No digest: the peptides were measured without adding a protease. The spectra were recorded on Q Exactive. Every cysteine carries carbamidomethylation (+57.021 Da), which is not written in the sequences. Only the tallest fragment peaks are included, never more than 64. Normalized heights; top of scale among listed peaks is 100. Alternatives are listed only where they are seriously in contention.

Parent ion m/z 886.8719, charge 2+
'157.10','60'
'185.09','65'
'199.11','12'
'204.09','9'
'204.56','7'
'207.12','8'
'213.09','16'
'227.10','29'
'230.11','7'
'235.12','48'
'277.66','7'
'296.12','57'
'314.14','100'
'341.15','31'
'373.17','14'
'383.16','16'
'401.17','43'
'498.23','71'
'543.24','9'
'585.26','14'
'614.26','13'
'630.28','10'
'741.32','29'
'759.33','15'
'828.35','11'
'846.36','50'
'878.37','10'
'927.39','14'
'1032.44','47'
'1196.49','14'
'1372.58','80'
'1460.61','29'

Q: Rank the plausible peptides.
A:
* SPESPDQWSSSSPHSAS, very strong, 99%

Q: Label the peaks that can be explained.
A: {"157.10": "a2", "185.09": "b2", "199.11": "internal PE-CO", "207.12": "internal PH-CO", "213.09": "internal PD", "227.10": "internal PE", "235.12": "internal PH", "296.12": "b3-H2O", "314.14": "b3", "341.15": "internal PDQ", "373.17": "a4", "383.16": "b4-H2O", "401.17": "b4", "498.23": "y5", "585.26": "y6", "614.26": "internal PDQWS", "741.32": "y8-H2O", "759.33": "y8", "828.35": "y9-H2O", "846.36": "y9", "878.37": "p-NH3 2+", "927.39": "b8", "1032.44": "y10", "1372.58": "b13"}

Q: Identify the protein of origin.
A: Neurogenic locus notch homolog protein 2 (Notch2, O35516, Mus musculus), residues 2420 to 2436.

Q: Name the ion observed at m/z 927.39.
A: The ion at m/z 927.39 is b8, corresponding to the first 8 residues (SPESPDQW), charge 1+.

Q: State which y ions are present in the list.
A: y5, y6, y8, y9 and y10.